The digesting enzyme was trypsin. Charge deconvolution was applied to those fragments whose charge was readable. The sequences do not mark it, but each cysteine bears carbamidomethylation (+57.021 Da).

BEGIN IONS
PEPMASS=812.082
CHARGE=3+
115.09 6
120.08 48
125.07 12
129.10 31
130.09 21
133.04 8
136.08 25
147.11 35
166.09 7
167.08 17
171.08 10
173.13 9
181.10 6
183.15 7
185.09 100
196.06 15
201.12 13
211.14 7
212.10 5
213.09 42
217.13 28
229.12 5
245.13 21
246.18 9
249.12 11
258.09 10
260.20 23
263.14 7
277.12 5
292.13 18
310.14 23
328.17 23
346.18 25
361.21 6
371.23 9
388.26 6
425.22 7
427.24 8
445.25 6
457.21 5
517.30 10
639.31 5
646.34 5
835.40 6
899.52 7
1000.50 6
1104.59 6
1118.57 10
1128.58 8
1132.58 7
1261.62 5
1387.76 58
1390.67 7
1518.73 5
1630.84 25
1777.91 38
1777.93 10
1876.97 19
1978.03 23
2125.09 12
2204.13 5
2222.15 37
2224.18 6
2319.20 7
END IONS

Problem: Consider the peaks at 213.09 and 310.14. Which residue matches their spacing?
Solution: Between the peaks lies a gap of 97.05, matching proline (P), for which the residue mass is 97.05.

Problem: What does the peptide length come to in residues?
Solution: A total of 21 residues.

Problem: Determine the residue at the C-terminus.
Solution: Lysine [K].

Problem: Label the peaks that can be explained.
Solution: 147.11 = y1 +K, 260.20 = y2 +L, 388.26 = y3 +Q, 517.30 = y4 +E, 646.34 = y5 +E, 1118.57 = y9, 1387.76 = y11 +LR, 1630.84 = y14 +GAD, 1777.91 = y15 +F, 1876.97 = y16 +V, 1978.03 = y17 +T, 2125.09 = y18 +F, 2222.15 = y19 +P, 2319.20 = y20 +P, 213.09 = b2 +DP, 310.14 = b3 +P, 457.21 = b4 +F, 129.10 = y1-H2O, 130.09 = y1-NH3, 371.23 = y3-NH3, 2204.13 = y19-H2O, 292.13 = b3-H2O, 639.31 = b6-H2O, 185.09 = a2, 173.13 = TV-CO internal, 201.12 = TV internal, 217.13 = PF-CO internal, 229.12 = DL internal, 245.13 = PF internal, 249.12 = FT internal, 277.12 = EF internal, 328.17 = PFT-H2O internal, 346.18 = PFT internal, 445.25 = PFTV internal, 120.08 = imm(F)

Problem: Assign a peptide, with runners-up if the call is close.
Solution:
* DPPFTVFGADLRPEFVEEQLK [99%]

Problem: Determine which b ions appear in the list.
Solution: b2, b3 and b4.

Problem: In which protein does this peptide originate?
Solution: SFRICE_006204 (SFRICE_006204, A0A2H1VRN1, Spodoptera frugiperda), residues 245 to 265 (shared; other genes: 2).

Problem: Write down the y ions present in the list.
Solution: y1, y2, y3, y4, y5, y9, y11, y14, y15, y16, y17, y18, y19 and y20.